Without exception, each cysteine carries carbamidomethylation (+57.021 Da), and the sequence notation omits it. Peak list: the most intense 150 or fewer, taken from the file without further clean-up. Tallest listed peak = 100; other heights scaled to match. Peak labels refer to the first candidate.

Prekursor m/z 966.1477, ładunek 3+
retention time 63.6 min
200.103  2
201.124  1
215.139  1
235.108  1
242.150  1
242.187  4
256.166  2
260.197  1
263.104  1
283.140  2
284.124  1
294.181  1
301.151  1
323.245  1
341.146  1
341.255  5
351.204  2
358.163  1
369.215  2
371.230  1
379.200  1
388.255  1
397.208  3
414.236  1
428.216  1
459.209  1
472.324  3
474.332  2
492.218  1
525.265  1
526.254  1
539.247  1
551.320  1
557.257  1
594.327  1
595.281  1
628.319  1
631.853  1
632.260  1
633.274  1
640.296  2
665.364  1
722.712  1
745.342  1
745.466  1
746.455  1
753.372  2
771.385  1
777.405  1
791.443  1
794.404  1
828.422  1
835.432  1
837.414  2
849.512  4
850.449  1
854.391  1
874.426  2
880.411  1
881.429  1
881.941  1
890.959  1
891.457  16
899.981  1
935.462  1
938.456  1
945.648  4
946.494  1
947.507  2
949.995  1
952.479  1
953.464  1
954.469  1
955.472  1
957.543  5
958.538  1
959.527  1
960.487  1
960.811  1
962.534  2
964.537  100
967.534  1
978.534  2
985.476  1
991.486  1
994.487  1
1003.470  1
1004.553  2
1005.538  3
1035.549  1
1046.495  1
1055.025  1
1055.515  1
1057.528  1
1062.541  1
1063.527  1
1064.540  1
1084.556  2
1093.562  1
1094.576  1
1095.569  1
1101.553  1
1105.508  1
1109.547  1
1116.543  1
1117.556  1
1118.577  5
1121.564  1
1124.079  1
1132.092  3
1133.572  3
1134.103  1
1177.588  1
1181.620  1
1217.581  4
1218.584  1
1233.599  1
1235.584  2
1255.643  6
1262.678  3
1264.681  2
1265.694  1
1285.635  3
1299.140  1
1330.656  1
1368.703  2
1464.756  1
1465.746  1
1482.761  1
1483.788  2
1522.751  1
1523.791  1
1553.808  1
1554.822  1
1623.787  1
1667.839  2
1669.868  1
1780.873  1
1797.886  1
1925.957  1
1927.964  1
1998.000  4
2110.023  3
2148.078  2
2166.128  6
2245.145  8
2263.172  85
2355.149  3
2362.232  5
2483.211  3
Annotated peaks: 260.197: y2 +LK, 388.255: y3 +Q, 551.320: y4 +Y, 665.364: y5 +N, 794.404: y6 +E, 891.457: y7 +P, 1004.553: y8 +L, 1118.577: y9 +N, 1255.643: y10 +H, 628.319: y10(2+), 1482.761: y12 +NL, 1553.808: y13 +A, 777.405: y13(2+), 1667.839: y14 +N, 1998.000: y17 +AMQ, 1063.527: y18(2+) +Q, 1177.588: y20(2+) +DI, 2483.211: y21 +E, 200.103: b2 +QA, 301.151: b3 +T, 414.236: b4 +I, 771.385: b7 +EDI, 1116.543: b20(2+), 242.187: y2-H2O, 371.230: y3-NH3, 874.426: y7-NH3, 1101.553: y9-NH3, 1464.756: y12-H2O, 1465.746: y12-NH3, 1055.025: y18-NH3(2+), 1233.599: y21-NH3(2+), 283.140: b3-H2O, 284.124: b3-NH3, 397.208: b4-NH3, 525.265: b5-H2O, 526.254: b5-NH3, 640.296: b6-H2O, 753.372: b7-H2O, 881.429: b8-H2O, 952.479: b9-H2O, 953.464: b9-NH3, 1623.787: b15-H2O, 994.487: b18-H2O(2+), 960.487: parent-NH3(3+), 1554.822: y13 13C
Call: QATIEDIQAMQNANLHNLPENYQLK, 0.99
Chemical formula: C124H198N36O42S
Theoretical neutral mass: 2895.4185 Da
Mass error: +1.0 ppm
Matched intensity: 20%
Bonds covered: 18 of 24
Source protein: Peptide alpha-N-acetyltransferase complex A subunit (CAALFM_CR10400WA, A0A1D8PU80)
Organism: Candida albicans
Measured neutral mass: 2895.421 Da

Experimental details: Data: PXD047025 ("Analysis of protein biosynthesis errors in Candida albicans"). Organism(s): Candida albicans. Peptides were produced with trypsin as the protease. Spectra from Q Exactive.